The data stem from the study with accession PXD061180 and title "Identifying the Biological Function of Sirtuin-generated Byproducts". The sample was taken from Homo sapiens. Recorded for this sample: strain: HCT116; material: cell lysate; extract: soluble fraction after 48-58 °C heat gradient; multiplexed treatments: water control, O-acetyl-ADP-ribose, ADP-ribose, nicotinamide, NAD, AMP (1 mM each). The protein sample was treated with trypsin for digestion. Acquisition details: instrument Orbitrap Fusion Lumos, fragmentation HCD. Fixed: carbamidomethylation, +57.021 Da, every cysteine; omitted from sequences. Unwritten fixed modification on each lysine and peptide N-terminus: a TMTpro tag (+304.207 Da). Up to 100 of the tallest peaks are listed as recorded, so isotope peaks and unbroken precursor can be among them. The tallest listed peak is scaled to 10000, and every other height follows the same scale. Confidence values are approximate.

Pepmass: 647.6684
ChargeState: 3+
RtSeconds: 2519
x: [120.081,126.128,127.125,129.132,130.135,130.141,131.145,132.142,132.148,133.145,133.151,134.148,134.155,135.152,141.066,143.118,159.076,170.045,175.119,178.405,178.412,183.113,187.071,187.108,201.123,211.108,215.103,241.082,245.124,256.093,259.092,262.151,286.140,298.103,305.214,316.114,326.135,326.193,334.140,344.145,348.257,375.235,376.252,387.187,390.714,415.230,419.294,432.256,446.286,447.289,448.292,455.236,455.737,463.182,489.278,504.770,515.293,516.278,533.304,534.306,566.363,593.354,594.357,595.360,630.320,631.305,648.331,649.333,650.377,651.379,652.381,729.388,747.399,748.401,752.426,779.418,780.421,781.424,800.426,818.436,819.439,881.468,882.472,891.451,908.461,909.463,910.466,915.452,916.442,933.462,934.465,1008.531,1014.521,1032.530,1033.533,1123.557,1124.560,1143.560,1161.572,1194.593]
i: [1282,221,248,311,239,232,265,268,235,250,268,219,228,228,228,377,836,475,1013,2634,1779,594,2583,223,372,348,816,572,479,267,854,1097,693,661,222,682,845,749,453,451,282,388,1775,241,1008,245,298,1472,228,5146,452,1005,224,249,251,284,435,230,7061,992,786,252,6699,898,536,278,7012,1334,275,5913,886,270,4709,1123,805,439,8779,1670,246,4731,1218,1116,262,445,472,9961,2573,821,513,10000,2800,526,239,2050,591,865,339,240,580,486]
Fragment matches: 175.119 -> y1 | 262.151 -> y2 | 375.235 -> y3 | 432.256 -> y4 | 533.304 -> y5 | 747.399 -> y7 | 818.436 -> y8 | 933.462 -> y9 | 1032.530 -> y10 | 1161.572 -> y11 | 376.252 -> b1 | 447.289 -> b2 | 594.357 -> b3 | 651.379 -> b4 | 780.421 -> b5 | 909.463 -> b6 | 1008.531 -> b7 | 1123.557 -> b8 | 1194.593 -> b9 | 245.124 -> y2-NH3 | 415.230 -> y4-NH3 | 515.293 -> y5-H2O | 516.278 -> y5-NH3 | 630.320 -> y6-H2O | 631.305 -> y6-NH3 | 729.388 -> y7-H2O | 800.426 -> y8-H2O | 915.452 -> y9-H2O | 916.442 -> y9-NH3 | 1014.521 -> y10-H2O | 1143.560 -> y11-H2O | 891.451 -> b6-H2O | 348.257 -> a1 | 419.294 -> a2 | 566.363 -> a3 | 752.426 -> a5 | 881.468 -> a6 | 141.066 -> int(TG-H2O) | 159.076 -> int(TG) | 183.113 -> int(IS-H2O) | 187.071 -> int(GE) | 187.108 -> int(VD-CO) | 201.123 -> int(IS) | 215.103 -> int(VD) | 241.082 -> int(EE-H2O) | 259.092 -> int(EE) | 286.140 -> int(VDA) | 298.103 -> int(GEE-H2O) | 316.114 -> int(GEE) | 326.135 -> int(EVD-H2O) | 334.140 -> int(FGE) | 344.145 -> int(EVD) | 387.187 -> int(AVDT) | 463.182 -> int(FGEE) | 120.081 -> imm. F | 305.214 -> cleaved tag | 126.128 -> reporter | 127.125 -> reporter | 129.132 -> reporter | 130.135 -> reporter | 130.141 -> reporter | 131.145 -> reporter | 132.142 -> reporter | 132.148 -> reporter | 133.145 -> reporter | 133.151 -> reporter | 134.148 -> reporter | 134.155 -> reporter | 135.152 -> reporter | 448.292 -> b2 isotope | 534.306 -> y5 isotope | 595.360 -> b3 isotope | 652.381 -> b4 isotope | 748.401 -> y7 isotope | 781.424 -> b5 isotope | 819.439 -> y8 isotope | 882.472 -> a6 isotope | 910.466 -> b6 isotope | 934.465 -> y9 isotope | 1033.533 -> y10 isotope | 1124.560 -> b8 isotope
Rank 1: AAFGEEVDAVDTGISR, firm
Mods: only the fixed ones
Elemental formula: C77[13C]7H134N20[15N]2O30
Calculated monoisotopic mass: 1939.9812 Da
Precursor mass error: +1.1 ppm
Bonds covered: 14 of 15
Protein: DNA fragmentation factor subunit alpha (DFFA, O00273)
Protein positions: 214-229
Organism: Homo sapiens
Precursor neutral mass: 1939.983 Da
Stretches of unproven order: V10-D11